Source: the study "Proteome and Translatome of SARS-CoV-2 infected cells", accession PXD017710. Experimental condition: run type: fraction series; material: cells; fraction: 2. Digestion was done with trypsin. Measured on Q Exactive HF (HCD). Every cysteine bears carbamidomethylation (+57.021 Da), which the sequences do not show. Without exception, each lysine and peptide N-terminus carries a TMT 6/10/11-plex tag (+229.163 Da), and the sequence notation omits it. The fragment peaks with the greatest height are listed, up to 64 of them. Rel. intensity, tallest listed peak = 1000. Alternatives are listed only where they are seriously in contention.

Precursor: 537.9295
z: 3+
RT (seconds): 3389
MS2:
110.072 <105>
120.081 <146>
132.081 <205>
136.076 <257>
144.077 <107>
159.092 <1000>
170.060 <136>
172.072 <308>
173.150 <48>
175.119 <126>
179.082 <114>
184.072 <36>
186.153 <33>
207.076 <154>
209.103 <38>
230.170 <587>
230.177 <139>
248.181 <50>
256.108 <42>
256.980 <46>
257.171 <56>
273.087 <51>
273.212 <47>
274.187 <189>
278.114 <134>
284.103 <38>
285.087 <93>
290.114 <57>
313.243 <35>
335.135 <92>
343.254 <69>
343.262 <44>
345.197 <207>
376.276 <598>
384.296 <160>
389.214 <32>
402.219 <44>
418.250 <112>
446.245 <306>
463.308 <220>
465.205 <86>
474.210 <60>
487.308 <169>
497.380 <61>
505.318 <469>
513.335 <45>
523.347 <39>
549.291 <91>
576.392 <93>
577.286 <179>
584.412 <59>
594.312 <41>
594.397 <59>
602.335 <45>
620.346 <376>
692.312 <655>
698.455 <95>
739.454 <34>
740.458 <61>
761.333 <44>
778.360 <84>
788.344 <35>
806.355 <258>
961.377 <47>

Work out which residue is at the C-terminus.
Lysine, i.e. K.

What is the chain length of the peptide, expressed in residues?
Peptide length = 9 residues.

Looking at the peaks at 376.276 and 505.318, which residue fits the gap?
For a gap of 129.042, the match is glutamate (E), with residue mass 129.043.

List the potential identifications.
1. DTMDNWDEK	high

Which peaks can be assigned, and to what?
376.28 y1
505.32 y2
620.35 y3
345.20 b1
446.25 b2
577.29 b3
692.31 b4
806.36 b5
487.31 y2-H2O
602.34 y3-H2O
788.34 b5-H2O
418.25 a2
549.29 a3
778.36 a5
159.09 imm(W)
230.17 intact tag

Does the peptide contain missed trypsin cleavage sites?
There are none.

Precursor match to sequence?
Against the calculated m/z of 537.9290, the error is +0.9 ppm.